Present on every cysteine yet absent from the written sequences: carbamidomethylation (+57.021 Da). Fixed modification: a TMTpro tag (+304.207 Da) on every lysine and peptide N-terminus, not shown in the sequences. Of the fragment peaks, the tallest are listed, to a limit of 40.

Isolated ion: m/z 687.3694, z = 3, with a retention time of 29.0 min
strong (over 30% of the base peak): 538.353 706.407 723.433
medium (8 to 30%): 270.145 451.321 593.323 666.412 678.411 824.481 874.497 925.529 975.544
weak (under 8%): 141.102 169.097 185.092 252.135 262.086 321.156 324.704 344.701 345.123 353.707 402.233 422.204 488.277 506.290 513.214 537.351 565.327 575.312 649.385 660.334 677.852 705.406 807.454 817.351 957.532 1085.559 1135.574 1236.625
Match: SNSLPATCTTGQSK [very high]
PTMs: only the fixed ones
Elemental formula: C73[13C]14H148N20[15N]4O30S
Monoisotopic mass: 2059.0865 Da
Precursor error: -0.1 ppm
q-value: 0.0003
Observed mass: 2059.086 Da
Labelled peaks:
ion	m/z
int PA-CO	141.102
int PA	169.097
int PAT-H2O	252.135
int TC	262.086
int PAT	270.145
y_3-H2O 2+	324.704
y_4-NH3 2+	353.707
y_1	451.321
b_2-H2O	488.277
b_2	506.290
y_2	538.353
a_3	565.327
b_3-H2O	575.312
b_3	593.323
y_3-NH3	649.385
y_3	666.412
y_10 2+	677.852
a_4	678.411
b_4	706.407
y_4	723.433
y_5-NH3	807.454
y_5	824.481
b_6	874.497
y_6	925.529
b_7-H2O	957.532
b_7	975.544
y_7	1085.559
b_8	1135.574
b_9	1236.625

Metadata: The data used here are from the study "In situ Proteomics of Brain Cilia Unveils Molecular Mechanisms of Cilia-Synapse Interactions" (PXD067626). Material from Mus musculus was analysed. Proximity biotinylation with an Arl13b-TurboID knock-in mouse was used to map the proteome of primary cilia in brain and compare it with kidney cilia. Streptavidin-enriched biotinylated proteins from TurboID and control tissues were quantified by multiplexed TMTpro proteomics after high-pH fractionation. The sample: extract: streptavidin-enriched biotinylated proteins; fraction: fraction 7. Peptides were produced with trypsin as the protease. MS/MS fragmentation: HCD.